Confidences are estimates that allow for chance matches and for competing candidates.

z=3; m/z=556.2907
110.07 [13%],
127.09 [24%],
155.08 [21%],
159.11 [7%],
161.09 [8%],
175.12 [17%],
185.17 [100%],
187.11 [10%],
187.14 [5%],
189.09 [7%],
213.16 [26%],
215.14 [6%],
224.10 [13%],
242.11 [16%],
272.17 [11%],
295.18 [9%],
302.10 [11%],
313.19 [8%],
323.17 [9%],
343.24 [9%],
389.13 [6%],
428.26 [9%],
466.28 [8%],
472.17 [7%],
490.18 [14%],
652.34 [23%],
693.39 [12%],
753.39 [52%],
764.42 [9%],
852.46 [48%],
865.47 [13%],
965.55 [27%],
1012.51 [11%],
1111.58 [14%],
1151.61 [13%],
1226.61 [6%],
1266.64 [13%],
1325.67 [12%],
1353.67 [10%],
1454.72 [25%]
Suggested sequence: VITSDGEIVTGEYKR [99%]
Calculated monoisotopic mass: 1665.8574 Da
Precursor mass error: -4.3 ppm
Matched intensity: 61%
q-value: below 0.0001
Neutral mass: 1665.850 Da
Peak labels: 161.09 TS-CO internal; 175.12 y1; 185.17 a2; 187.14 IT-CO internal; 189.09 TS internal; 213.16 b2; 215.14 IT internal; 302.10 DGE internal; 389.13 SDGE internal; 466.28 y3; 652.34 y5; 753.39 y6; 852.46 y7; 965.55 y8; 1151.61 y10; 1266.64 y11; 1353.67 y12; 1454.72 y13

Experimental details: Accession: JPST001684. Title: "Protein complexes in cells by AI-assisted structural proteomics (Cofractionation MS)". In terms of species, the sample is from Bacillus subtilis subsp. subtilis str. 168. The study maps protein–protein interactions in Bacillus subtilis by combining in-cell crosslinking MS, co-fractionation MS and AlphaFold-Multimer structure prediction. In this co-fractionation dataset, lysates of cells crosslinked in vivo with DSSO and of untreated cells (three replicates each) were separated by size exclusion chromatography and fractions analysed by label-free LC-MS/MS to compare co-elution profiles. Sample details: strain: 168. Enzyme: trypsin. For these measurements the instrument was Q Exactive.